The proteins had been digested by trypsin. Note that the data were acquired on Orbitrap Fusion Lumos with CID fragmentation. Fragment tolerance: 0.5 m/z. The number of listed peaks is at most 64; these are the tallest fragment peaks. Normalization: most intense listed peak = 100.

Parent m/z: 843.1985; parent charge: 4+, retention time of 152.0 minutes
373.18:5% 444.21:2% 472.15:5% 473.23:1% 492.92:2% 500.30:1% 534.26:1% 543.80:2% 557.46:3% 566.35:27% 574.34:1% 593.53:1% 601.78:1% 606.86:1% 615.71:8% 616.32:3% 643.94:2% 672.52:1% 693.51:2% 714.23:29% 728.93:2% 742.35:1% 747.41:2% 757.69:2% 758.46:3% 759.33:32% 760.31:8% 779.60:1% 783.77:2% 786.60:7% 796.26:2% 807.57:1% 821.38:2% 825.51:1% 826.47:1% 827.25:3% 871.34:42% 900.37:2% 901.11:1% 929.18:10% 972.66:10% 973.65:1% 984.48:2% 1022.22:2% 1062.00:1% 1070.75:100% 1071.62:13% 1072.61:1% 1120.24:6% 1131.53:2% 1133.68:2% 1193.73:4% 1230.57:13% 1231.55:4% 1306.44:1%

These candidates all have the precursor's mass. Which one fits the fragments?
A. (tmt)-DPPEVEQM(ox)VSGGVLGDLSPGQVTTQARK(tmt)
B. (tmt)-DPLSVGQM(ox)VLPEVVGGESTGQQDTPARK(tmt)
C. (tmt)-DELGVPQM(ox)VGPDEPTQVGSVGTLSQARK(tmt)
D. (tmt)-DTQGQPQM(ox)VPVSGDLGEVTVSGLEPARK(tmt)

D; (tmt)-DTQGQPQM(ox)VPVSGDLGEVTVSGLEPARK(tmt). Compare the matched b and y ions: 5 for A, 3 for B, 1 for C and 25 for D.

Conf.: 0.99
Labelled peaks: 566.35 -> b8^2+, 615.71 -> b9^2+, 643.94 -> y10^2+, 693.51 -> y11^2+, 714.23 -> y19^3+ or b11^2+, 747.41 -> y20^3+, 759.33 -> b5, 760.31 -> b5 iso1, 786.60 -> y13^2+, 871.34 -> y23^3+, 929.18 -> y16^2+, 972.66 -> y17^2+, 984.48 -> b7, 1022.22 -> y18^2+, 1070.75 -> y19^2+, 1120.24 -> y20^2+, 1131.53 -> b8, 1193.73 -> y21^2+, 1230.57 -> b9, 1231.55 -> b9 iso1